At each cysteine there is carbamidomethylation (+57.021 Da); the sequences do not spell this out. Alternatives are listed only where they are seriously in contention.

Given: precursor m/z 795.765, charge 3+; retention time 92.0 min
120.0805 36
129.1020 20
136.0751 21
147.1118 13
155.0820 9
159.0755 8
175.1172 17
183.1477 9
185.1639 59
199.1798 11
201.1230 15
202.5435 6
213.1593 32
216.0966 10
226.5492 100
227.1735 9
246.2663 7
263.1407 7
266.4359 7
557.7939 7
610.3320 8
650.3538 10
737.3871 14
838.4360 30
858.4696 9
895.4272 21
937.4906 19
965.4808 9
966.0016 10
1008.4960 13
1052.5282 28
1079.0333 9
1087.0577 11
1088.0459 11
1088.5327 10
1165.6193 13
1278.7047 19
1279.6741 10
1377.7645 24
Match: LVTGGTDNHLVLLDVTSFGLTGR (confidence 0.80); LVTGGTDNHIVLLDVTSFGLTGR (confidence 0.10)
Precursor neutral mass: 2384.273 Da
Fragment assignments for the first candidate: Imm-F (120.0805), int. TG (159.0755), y1+ (175.1172), a2+ (185.1639), int. LL-CO (199.1798), int. VT (201.1230), b2+ (213.1593), int. TGG (216.0966), int. LL (227.1735), y6+ (650.3538), y7+ (737.3871), y8+ (838.4360), b9+ (895.4272), y9+ (937.4906), b10+ (1008.4960), y10+ (1052.5282), y21++ (1087.0577), y11+ (1165.6193), y12+ (1278.7047), y13+ (1377.7645)

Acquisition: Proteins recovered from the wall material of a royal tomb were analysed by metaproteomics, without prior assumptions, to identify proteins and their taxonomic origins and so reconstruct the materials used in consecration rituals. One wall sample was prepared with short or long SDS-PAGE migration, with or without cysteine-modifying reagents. The sample: material: tomb wall material. Proteolysis was carried out with trypsin. Data acquired on Orbitrap Exploris 480.